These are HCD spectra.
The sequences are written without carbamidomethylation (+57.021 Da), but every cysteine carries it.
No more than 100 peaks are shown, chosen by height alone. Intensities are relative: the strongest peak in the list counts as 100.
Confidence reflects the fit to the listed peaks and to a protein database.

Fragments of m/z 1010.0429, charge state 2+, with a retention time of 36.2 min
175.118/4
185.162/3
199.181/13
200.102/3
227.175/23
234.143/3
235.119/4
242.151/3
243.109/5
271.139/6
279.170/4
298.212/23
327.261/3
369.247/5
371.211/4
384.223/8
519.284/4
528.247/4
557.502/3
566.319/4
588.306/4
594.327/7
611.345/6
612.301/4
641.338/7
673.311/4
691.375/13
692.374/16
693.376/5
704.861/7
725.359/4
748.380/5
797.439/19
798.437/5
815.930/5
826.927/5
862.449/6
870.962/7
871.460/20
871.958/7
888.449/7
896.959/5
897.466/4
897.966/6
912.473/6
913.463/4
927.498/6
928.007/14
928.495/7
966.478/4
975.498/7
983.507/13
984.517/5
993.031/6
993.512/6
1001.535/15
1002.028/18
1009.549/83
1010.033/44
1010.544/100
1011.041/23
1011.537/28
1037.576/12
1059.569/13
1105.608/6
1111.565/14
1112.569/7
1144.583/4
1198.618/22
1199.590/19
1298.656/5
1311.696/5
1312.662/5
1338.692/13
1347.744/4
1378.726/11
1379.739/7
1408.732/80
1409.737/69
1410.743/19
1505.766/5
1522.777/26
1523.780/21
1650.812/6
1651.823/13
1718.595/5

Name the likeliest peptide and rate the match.
  LLAAQNPLSQADRPHQLF, probability 99%

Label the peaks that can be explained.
[(199.18, "a2"), (200.10, "internal AQ"), (227.18, "b2"), (235.12, "internal PH"), (242.15, "internal QL"), (243.11, "internal QN"), (271.14, "internal AAQ"), (279.17, "y2"), (298.21, "b3"), (369.25, "b4"), (384.22, "internal LAAQ"), (594.33, "b6-NH3"), (611.35, "b6"), (612.30, "internal PLSQAD"), (641.34, "y5"), (691.38, "b7-NH3"), (704.86, "y12^2"), (797.44, "y6"), (798.44, "y6+i"), (862.45, "b16-NH3^2"), (870.96, "b16^2"), (888.45, "y16-NH3^2"), (896.96, "y16^2"), (897.47, "y16^2+i"), (897.97, "y16^2+2i"), (912.47, "y7"), (927.50, "b17^2"), (928.01, "b17^2+i"), (966.48, "y8-NH3"), (983.51, "y8"), (984.52, "y8+i"), (1001.54, "precursor-NH3^2"), (1002.03, "precursor-NH3^2+i"), (1111.57, "y9"), (1112.57, "y9+i"), (1198.62, "y10"), (1311.70, "y11"), (1378.73, "b13"), (1379.74, "b13+i"), (1408.73, "y12"), (1409.74, "y12+i"), (1410.74, "y12+2i"), (1505.77, "y13-NH3"), (1522.78, "y13"), (1523.78, "y13+i"), (1650.81, "y14")]